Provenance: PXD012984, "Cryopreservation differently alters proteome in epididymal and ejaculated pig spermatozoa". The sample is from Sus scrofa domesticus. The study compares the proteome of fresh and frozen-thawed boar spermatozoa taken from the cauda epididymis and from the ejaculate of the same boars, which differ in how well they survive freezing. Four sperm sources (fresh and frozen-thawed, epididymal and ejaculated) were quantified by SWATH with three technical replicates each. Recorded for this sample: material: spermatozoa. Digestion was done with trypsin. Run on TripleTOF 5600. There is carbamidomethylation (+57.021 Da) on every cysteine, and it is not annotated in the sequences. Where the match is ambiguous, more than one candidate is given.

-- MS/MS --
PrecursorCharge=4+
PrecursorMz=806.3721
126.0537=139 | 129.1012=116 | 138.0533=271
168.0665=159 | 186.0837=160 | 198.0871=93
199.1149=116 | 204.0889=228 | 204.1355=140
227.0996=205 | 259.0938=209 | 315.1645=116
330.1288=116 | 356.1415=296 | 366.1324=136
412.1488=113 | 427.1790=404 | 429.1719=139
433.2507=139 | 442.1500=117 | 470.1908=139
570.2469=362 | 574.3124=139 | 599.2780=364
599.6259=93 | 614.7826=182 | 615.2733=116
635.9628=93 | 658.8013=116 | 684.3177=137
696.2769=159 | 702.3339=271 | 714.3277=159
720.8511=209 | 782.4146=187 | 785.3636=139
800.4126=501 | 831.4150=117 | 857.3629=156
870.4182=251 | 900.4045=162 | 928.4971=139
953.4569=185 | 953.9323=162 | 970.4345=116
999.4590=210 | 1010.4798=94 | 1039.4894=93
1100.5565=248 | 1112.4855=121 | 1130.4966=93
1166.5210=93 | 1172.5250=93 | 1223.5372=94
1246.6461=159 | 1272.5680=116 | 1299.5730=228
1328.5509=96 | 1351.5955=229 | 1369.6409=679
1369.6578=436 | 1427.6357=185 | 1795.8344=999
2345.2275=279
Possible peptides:
#1 VSQGSKDPAEGDGAQPEEAPGDGDKPEEIQGK (confidence 0.90)
Elemental formula: C132H208N38O56
Calculated monoisotopic mass: 3221.4596 Da
Error: -0.1 ppm
Share of listed intensity explained: 58%
Bonds covered: 15 of 31
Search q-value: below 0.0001
Neutral mass: 3221.459 Da
Identified fragments: 129.1012 is y1-H2O, 204.1355 is y2, 227.0996 is internal-PE, 315.1645 is b3, 330.1288 is internal-EEA, 356.1415 is internal-PEE, 427.1790 is internal-PEEA, 570.2469 is internal-PGDGDK, 574.3124 is y5, 599.2780 is y17 3+, 614.7826 is b13 2+, 684.3177 is b7-H2O, 702.3339 is b7, 714.3277 is b15 2+, 720.8511 is y14 2+, 782.4146 is y7-H2O, 785.3636 is y15 2+, 800.4126 is y7, 870.4182 is b9, 928.4971 is y8, 953.4569 is y18-H2O 2+, 953.9323 is y18-NH3 2+, 999.4590 is b10, 1039.4894 is b11-NH3, 1100.5565 is y10, 1112.4855 is y22 2+, 1299.5730 is b14, 1369.6578 is y13, 1427.6357 is b15, 1795.8344 is y17